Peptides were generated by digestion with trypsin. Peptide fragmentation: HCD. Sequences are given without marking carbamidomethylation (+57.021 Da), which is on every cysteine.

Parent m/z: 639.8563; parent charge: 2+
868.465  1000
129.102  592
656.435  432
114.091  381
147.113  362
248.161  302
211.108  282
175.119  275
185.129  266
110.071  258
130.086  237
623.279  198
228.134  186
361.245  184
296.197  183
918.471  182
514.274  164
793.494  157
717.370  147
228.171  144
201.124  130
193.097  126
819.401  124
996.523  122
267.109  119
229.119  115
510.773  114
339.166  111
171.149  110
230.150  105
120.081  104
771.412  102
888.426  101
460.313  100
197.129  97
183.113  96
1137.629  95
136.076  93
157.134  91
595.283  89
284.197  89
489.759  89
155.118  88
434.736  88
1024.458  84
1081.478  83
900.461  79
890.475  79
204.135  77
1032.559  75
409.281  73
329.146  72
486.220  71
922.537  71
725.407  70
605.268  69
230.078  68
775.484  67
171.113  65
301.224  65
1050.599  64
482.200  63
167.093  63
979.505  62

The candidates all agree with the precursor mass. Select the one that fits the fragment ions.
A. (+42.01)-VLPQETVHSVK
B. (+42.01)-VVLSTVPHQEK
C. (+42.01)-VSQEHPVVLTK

(+42.01)-VSQEHPVVLTK, candidate C.

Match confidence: secure
Peak annotations: y1 147.113 | y2 248.161 | y3 361.245 | y4 460.313 | y6 656.435 | y7 793.494 | y8 922.537 | y9 1050.599 | y10 1137.629 | b2 229.119 | b4 486.220 | b5 623.279 | b7 819.401 | b8 918.471 | y1-H2O 129.102 | y1-NH3 130.086 | y2-H2O 230.150 | y7-H2O 775.484 | b2-H2O 211.108 | b3-H2O 339.166 | b5-H2O 605.268 | b8-H2O 900.461 | a1 114.091 | a2 201.124 | a5 595.283 | a8 890.475 | PV internal 197.129 | EH internal 267.109 | PVV internal 296.197 | PVVL internal 409.281 | SQEH internal 482.200 | immonium H 110.071